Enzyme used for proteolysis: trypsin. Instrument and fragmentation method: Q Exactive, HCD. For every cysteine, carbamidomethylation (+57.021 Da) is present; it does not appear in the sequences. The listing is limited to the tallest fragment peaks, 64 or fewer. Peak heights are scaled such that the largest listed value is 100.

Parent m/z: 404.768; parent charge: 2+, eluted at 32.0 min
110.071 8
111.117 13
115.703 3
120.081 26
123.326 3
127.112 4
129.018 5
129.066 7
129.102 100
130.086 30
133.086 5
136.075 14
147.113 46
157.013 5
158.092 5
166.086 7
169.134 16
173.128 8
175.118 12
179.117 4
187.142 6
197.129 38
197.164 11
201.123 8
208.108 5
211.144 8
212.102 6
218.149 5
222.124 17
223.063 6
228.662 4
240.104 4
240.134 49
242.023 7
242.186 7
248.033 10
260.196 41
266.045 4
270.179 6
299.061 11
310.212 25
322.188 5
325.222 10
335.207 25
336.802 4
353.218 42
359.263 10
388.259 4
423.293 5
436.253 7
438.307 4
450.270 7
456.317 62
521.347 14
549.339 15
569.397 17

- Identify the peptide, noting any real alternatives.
  [Gln->pyro-Glu]-QKLPVLK (prob. 99%)

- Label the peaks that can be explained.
  129.102 (y1-H2O); 456.317 (y4); 240.134 (b2); 147.113 (y1); 353.218 (b3); 260.196 (y2); 197.129 (int. PV); 130.086 (y1-NH3); 310.212 (int. LPV); 335.207 (b3-H2O); 222.124 (b2-H2O); 569.397 (y5); 169.134 (int. PV-CO); 549.339 (b5); 325.222 (a3); 359.263 (y3); 211.144 (int. LP); 242.186 (y2-H2O); 450.270 (b4); 423.293 (int. LPVL); 228.662 (y4++); 438.307 (y4-H2O)

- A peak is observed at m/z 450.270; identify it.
  m/z: 450.270 | Ion: b4 | Description: the first 4 residues (QKLP), charge 1+

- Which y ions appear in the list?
  y1, y2, y3, y4 and y5.

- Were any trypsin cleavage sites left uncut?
  1 altogether: after K2.